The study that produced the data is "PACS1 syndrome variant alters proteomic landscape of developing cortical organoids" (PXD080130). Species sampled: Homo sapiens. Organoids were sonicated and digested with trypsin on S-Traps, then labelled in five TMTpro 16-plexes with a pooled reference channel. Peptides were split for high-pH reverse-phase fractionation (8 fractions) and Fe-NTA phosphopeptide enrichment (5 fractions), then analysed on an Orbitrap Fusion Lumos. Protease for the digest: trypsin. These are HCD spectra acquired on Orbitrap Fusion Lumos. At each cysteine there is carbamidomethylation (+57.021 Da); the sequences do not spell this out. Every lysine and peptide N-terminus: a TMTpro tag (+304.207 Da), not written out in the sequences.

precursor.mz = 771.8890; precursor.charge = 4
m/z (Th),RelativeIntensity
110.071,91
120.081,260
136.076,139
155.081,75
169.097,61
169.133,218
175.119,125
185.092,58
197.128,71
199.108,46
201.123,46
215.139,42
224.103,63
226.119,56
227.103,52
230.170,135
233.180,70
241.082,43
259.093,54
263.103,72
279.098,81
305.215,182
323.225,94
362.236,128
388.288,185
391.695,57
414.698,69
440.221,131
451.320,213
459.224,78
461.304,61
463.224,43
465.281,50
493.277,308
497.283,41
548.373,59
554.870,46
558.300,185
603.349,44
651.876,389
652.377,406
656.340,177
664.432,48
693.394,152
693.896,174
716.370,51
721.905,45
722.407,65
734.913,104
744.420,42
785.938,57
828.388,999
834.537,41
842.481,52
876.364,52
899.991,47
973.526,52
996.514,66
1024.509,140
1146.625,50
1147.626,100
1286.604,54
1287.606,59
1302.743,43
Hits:
* GMYDGPVFDLTTT[Phospho]PKGGTPAGSAR 95%
Mods: phosphorylation on T13 | Elemental formula: C120[13C]14H213N30[15N]4O44PS | Precursor mass error: -0.5 ppm | Source protein: Dihydropyrimidinase-related protein 3 (DPYSL3, Q14195) | Residues: 497-520
Fragment matches: {"b5": 828.388, "y11++ isotope": 652.377, "y11++": 651.876, "b2": 493.277, "imm F": 120.081, "internal-PV-CO": 169.133, "y6": 558.300, "whole tag": 305.215, "b3": 656.340, "y12-H3PO4++ isotope": 693.896, "y12-H3PO4++": 693.394, "b7": 1024.509, "imm Y": 136.076, "b1": 362.236, "y1": 175.119, "internal-YD": 279.098, "internal-PVFD": 459.224, "internal-GP": 155.081, "internal-FD": 263.103, "internal-PV": 197.128, "a7": 996.514, "internal-PA": 169.097, "b9 isotope": 1287.606, "internal-PAG": 226.119, "b9": 1286.604, "y8": 716.370, "a2": 465.281, "internal-TP": 199.108, "y10++": 603.349, "y11": 1302.743, "internal-LT": 215.139}